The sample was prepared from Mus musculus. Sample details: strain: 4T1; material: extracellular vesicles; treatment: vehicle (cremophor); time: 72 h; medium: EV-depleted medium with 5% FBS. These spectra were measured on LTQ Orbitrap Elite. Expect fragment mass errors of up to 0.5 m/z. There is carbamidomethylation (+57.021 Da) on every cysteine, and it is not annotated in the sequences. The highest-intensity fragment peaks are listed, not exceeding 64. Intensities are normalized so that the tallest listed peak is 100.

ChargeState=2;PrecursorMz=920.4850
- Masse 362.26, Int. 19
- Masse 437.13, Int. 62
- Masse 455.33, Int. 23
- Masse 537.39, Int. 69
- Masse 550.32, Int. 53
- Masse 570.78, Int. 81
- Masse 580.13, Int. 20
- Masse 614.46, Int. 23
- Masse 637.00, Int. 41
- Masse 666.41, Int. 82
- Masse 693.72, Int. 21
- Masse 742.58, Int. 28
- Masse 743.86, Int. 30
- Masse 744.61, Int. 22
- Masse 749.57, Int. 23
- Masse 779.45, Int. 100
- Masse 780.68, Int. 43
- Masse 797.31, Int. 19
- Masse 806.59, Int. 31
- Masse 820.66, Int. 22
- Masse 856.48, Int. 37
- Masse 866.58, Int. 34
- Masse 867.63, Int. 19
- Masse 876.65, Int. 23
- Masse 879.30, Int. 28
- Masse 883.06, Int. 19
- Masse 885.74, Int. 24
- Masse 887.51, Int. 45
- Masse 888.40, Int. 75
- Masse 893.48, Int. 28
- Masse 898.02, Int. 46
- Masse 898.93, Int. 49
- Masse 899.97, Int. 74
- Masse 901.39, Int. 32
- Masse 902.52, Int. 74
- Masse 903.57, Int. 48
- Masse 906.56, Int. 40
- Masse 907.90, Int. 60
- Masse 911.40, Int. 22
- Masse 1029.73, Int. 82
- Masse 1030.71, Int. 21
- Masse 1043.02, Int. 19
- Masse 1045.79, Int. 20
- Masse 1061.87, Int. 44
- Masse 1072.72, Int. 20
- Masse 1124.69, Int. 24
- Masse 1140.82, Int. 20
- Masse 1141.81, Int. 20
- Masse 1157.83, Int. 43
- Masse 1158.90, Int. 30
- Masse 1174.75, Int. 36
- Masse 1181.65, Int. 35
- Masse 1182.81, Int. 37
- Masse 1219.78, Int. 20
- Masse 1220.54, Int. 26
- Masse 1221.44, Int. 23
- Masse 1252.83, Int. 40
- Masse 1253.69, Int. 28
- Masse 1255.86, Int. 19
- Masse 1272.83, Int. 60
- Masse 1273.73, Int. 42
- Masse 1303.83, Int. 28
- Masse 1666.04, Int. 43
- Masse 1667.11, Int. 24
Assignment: (-17.03)-QLETIDQLHLEYAKR
Estimated probability: 0.99
Modified residues: ammonia loss on the N-terminus
Precursor mass error: +1.5 ppm
Bond coverage: 8 of 14
From protein: Alpha-actinin-4 (Actn4, P57780)
Protein positions: 523-537
Species: Mus musculus
Measured neutral mass: 1838.955 Da
Interpreted peaks:
- b4, 455.33
- y4, 537.39
- b5-H2O, 550.32
- y10++, 637.00
- y5, 666.41
- y11++, 693.72
- y6, 779.45
- b8-H2O, 906.56
- prec-H2O++, 911.40
- y8, 1029.73
- y8 iso1, 1030.71
- y9-NH3, 1140.82
- y9, 1157.83
- y9 iso1, 1158.90
- b10, 1174.75
- y10-NH3, 1255.86
- y10, 1272.83
- y10 iso1, 1273.73
- b11, 1303.83
- b14, 1666.04
- b14 iso1, 1667.11